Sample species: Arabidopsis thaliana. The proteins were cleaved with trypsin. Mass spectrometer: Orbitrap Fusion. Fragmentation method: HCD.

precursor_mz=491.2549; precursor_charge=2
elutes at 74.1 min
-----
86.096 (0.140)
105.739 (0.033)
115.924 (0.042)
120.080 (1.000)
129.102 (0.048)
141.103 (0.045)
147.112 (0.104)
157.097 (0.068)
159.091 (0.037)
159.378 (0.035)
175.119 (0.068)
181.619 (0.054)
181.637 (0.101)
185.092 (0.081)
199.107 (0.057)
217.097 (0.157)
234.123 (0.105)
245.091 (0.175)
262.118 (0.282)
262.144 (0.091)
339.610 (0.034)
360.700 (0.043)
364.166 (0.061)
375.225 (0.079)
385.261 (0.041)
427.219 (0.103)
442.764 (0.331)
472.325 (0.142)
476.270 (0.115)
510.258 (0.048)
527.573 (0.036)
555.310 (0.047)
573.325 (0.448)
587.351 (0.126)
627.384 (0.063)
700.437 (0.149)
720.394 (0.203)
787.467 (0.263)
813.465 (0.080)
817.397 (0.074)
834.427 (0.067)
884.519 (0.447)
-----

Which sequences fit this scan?
FNFPTIDK (99%)

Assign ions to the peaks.
imm L/I (86.096), imm F (120.080), y1-H2O (129.102), y1 (147.112), int. PT (199.107), a2 (234.123), b2-NH3 (245.091), b2 (262.118), y6++ (360.700), y3 (375.225), int. PTID (427.219), y4 (476.270), y5-H2O (555.310), y5 (573.325), y6 (720.394), b7-H2O (817.397), y7 (834.427)

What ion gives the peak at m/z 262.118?
The signal at m/z 262.118 is annotated b2: the first 2 residues (FN), charge 1+.

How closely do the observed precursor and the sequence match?
The theoretical value, m/z 491.2556, yields a relative error of -1.5 ppm.

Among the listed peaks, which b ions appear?
b2.

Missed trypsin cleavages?
No missed sites.